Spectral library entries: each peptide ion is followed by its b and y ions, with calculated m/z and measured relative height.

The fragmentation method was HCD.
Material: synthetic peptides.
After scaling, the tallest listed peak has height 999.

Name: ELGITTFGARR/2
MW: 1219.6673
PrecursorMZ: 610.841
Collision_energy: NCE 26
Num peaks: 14
175.119 330 y1+
243.134 100 b2+
300.155 245 b3+
404.725 74 y7++
413.239 57 b4+
459.279 78 y4+
461.267 35 y8++
489.778 280 y9++
546.320 999 y10++
606.347 99 y5+
707.395 106 y6+
808.442 180 y7+
978.548 31 y9+
1046.563 273 b10+

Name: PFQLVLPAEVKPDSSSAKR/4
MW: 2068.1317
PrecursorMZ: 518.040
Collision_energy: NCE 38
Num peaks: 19
175.119 365 y1+
245.128 213 b2+
303.214 52 y2+
373.187 762 b3+
424.217 100 y8++
457.912 241 y13+++
486.271 620 b4+
488.265 152 y9++
537.799 62 y10++
585.340 241 b5+
602.320 81 y11++
635.347 214 y6+
637.839 263 y12++
686.365 406 y13++
742.907 76 y14++
750.374 72 y7+
847.427 999 y8+
975.522 178 y9+
1074.590 68 y10+

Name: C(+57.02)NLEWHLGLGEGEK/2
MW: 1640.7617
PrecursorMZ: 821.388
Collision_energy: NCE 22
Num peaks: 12
333.177 235 y3+
388.165 209 b3+
517.208 581 b4+
519.241 238 y5+
689.346 693 y7+
703.287 284 b5+
802.430 681 y8+
840.346 260 b6+
939.489 999 y9+
953.430 260 b7+
1123.535 238 b9+
1254.611 235 y11+

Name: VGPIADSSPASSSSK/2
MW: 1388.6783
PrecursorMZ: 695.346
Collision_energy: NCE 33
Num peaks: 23
147.113 66 y1+
157.097 45 b2+
234.145 49 y2+
254.150 268 b3+
321.177 92 y3+
367.234 71 b4+
408.209 134 y4+
438.271 77 b5+
495.241 154 y5+
553.298 24 b6+
566.278 32 y6+
568.775 10 y12++
617.302 476 y13++
645.812 87 y14++
663.331 509 y7+
727.362 7 b8+
750.363 197 y8+
837.395 354 y9+
952.422 569 y10+
1023.459 999 y11+
1136.543 147 y12+
1233.596 25 y13+
1290.617 33 y14+

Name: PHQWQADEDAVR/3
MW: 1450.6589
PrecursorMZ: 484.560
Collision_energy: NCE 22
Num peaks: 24
175.119 160 y1+
235.119 160 b2+
274.187 103 y2+
275.132 147 b4++
339.161 999 b5++
345.224 246 y3+
352.664 241 y6++
363.178 141 b3+
374.680 345 b6++
388.183 86 y7++
432.193 446 b7++
452.212 151 y8++
460.251 761 y4+
496.715 119 b8++
545.252 56 y9++
549.257 334 b4+
554.228 105 b9++
589.294 526 y5+
609.281 105 y10++
677.315 295 b5+
704.321 835 y6+
748.353 135 b6+
775.358 734 y7+
863.379 63 b7+

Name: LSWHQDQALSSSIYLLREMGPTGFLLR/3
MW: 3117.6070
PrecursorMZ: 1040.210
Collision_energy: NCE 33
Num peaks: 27
175.119 741 y1+
201.123 61 b2+
288.203 102 y2+
496.273 620 y9++
524.262 534 b4+
638.845 68 y11++
652.320 389 b5+
767.347 269 b6+
803.477 63 y7+
833.461 62 y14++
860.499 248 y8+
890.003 55 y15++
895.406 169 b7+
933.519 103 y16++
966.443 143 b8+
977.035 129 y17++
991.539 227 y9+
1020.551 484 y18++
1077.093 471 y19++
1079.527 125 b9+
1112.612 460 y20++
1120.582 229 y10+
1176.641 614 y21++
1234.154 857 y22++
1276.683 55 y11+
1298.184 999 y23++
1359.671 73 b24++

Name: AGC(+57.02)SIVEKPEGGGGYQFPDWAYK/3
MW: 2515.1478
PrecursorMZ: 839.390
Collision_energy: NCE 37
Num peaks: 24
129.066 267 b2+
147.113 309 y1+
289.096 392 b3+
310.176 489 y2+
376.129 121 b4+
381.213 339 y3+
390.190 107 y6++
489.213 81 b5+
567.293 551 y4+
682.320 134 y5+
717.324 39 b7+
779.372 999 y6+
836.376 113 y15++
900.423 64 y16++
926.441 389 y7+
975.439 32 b19++
1054.499 77 y8+
1217.563 31 y9+
1274.584 45 y10+
1331.605 77 y11+
1388.627 42 y12+
1445.648 101 y13+
1462.663 43 b15+
1671.744 93 y15+

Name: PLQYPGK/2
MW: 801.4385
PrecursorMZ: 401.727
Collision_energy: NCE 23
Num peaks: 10
147.113 323 y1+
204.134 82 y2+
211.144 580 b2+
301.187 538 y3+
339.203 282 b3+
464.250 370 y4+
502.266 216 b4+
592.309 999 y5+
656.340 80 b6+
705.393 737 y6+